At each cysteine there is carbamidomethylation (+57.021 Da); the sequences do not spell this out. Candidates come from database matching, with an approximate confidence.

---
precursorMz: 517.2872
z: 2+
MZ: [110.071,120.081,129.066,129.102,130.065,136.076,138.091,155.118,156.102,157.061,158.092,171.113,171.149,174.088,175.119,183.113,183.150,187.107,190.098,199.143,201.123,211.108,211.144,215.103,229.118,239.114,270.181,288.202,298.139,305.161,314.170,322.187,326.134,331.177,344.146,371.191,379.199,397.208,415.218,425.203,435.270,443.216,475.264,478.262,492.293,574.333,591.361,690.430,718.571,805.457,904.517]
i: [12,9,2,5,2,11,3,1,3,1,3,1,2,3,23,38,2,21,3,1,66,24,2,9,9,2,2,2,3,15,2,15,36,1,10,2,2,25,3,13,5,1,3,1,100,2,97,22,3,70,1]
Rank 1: EVDVVGIFR
How sure: 99%
Formula: C47H76N12O14 | Precursor mass error: -0.5 ppm | Explained intensity: 82% | Species: Brachypodium distachyon | Stretches of unproven order: none
Annotated peaks: {"120.081": "imm F", "158.092": "y1-NH3+", "171.113": "internal-GI", "171.149": "internal-VV-CO", "175.119": "y1+", "187.107": "internal-VD-CO", "199.143": "internal-VV", "201.123": "a2+", "211.108": "b2-H2O+", "215.103": "internal-VD", "229.118": "b2+", "270.181": "internal-VGI", "305.161": "y2-NH3+", "314.170": "internal-VDV", "322.187": "y2+", "326.134": "b3-H2O+", "344.146": "b3+", "371.191": "internal-DVVG", "415.218": "a4+", "425.203": "b4-H2O+", "435.270": "y3+", "443.216": "b4+", "475.264": "y4-NH3+", "492.293": "y4+", "574.333": "y5-NH3+", "591.361": "y5+", "690.430": "y6+", "805.457": "y7+", "904.517": "y8+"}

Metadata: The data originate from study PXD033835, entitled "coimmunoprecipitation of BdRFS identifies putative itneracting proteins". organism=Brachypodium distachyon. Conditions of this sample: material: leaf; health: healthy; extract: co-immunoprecipitation eluate, in-gel trypsin digest. Digestion protease: trypsin. The mass spectrometer used for acquisition was Q Exactive HF. Where isotope peaks gave a fragment's charge, it was converted to its singly charged m/z.